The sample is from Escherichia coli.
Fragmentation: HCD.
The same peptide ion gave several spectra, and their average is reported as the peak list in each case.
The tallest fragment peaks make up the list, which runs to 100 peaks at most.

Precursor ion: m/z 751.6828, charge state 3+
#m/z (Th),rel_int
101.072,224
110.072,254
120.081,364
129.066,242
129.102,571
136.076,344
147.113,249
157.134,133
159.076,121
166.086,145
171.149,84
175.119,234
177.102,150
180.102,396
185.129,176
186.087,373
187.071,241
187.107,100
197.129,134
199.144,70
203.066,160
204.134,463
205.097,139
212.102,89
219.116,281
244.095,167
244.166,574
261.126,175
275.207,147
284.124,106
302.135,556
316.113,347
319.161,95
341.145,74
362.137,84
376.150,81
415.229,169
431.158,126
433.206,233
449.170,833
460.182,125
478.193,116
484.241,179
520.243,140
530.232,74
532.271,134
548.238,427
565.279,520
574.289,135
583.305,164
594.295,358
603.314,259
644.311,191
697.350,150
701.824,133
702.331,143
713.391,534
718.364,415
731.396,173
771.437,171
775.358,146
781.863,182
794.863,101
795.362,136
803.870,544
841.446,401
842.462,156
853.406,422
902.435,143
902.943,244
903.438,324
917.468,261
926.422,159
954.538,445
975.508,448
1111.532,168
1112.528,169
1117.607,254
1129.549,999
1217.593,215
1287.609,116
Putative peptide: SDVM[+15.9949]VVGFDGTPDGEKAVNDGK
Conf.: near certain, 99%
Other possibilities: -
Mods: oxidation on M4
Labelled peaks:
120.081,immonium F
129.102,y1-H2O
147.113,y1
159.076,int GT
171.149,int VV-CO
177.102,int GF-CO
187.071,int GE
187.107,y2-NH3
199.144,int VV
203.066,b2
204.134,y2
205.097,int GF
284.124,b3-H2O
302.135,b3
319.161,y3
362.137,int DVM[+15.9949]
431.158,b4-H2O
433.206,y4
449.170,b4
484.241,b5-CH4SO
520.243,a5
530.232,b5-H2O
532.271,y5
548.238,b5
565.279,y11^2+
583.305,b6-CH4SO
603.314,y6
644.311,y13^2+
701.824,y14^2+
702.331,y14^2+ 13C
713.391,y7-H2O
775.358,y15^2+
794.863,y16-H2O^2+
795.362,y16-NH3^2+
803.870,y16^2+
853.406,y17^2+
902.435,b9-CH4SO
902.943,y18^2+
903.438,y18^2+ 13C
917.468,y9
1111.532,y11-H2O
1112.528,y11-NH3
1129.549,y11
1287.609,y13